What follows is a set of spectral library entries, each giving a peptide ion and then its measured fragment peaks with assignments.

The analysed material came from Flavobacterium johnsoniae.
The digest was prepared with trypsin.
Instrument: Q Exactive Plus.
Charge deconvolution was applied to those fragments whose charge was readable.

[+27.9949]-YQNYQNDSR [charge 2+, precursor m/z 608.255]
<pre>
(84.045 m/z, 68) [imm. Q-NH3]
(84.081 m/z, 177)
(85.172 m/z, 42)
(86.097 m/z, 321)
(87.056 m/z, 47) [imm. N]
(100.598 m/z, 42)
(101.071 m/z, 244) [imm. Q]
(120.081 m/z, 84)
(129.066 m/z, 158)
(129.102 m/z, 221)
(136.076 m/z, 1000) [imm. Y]
(136.140 m/z, 44)
(143.118 m/z, 155)
(147.113 m/z, 174)
(149.045 m/z, 90)
(164.070 m/z, 246) [a1]
(166.813 m/z, 47)
(167.055 m/z, 237)
(175.119 m/z, 160) [y1]
(178.053 m/z, 113)
(192.065 m/z, 229) [b1]
(209.091 m/z, 396)
(210.026 m/z, 53)
(215.139 m/z, 86)
(225.043 m/z, 293)
(226.041 m/z, 82)
(226.081 m/z, 84)
(239.095 m/z, 548)
(242.186 m/z, 49)
(243.190 m/z, 50)
(262.150 m/z, 509) [y2]
(275.207 m/z, 97)
(292.127 m/z, 130) [a2]
(295.103 m/z, 86)
(299.062 m/z, 95)
(302.113 m/z, 104) [b2-H2O]
(318.616 m/z, 52)
(320.124 m/z, 334) [b2]
(344.124 m/z, 101)
(355.388 m/z, 48)
(377.181 m/z, 82) [y3]
(389.146 m/z, 73)
(390.233 m/z, 58)
(406.198 m/z, 149)
(416.156 m/z, 93) [b3-H2O]
(434.172 m/z, 79) [b3]
(491.219 m/z, 321) [y4]
(500.121 m/z, 54)
(510.624 m/z, 54)
(562.283 m/z, 72)
(590.737 m/z, 60)
(599.249 m/z, 83) [prec-H2O++]
(601.272 m/z, 93) [y5-H2O]
(602.250 m/z, 102) [y5-NH3]
(619.281 m/z, 421) [y5]
(709.311 m/z, 130)
(765.316 m/z, 59) [y6-NH3]
(782.342 m/z, 378) [y6]
(808.385 m/z, 141)
(865.448 m/z, 55)
(879.349 m/z, 252) [y7-NH3]
(896.384 m/z, 492) [y7]
(1169.693 m/z, 60)
(1213.569 m/z, 497)
</pre>
Match confidence: very likely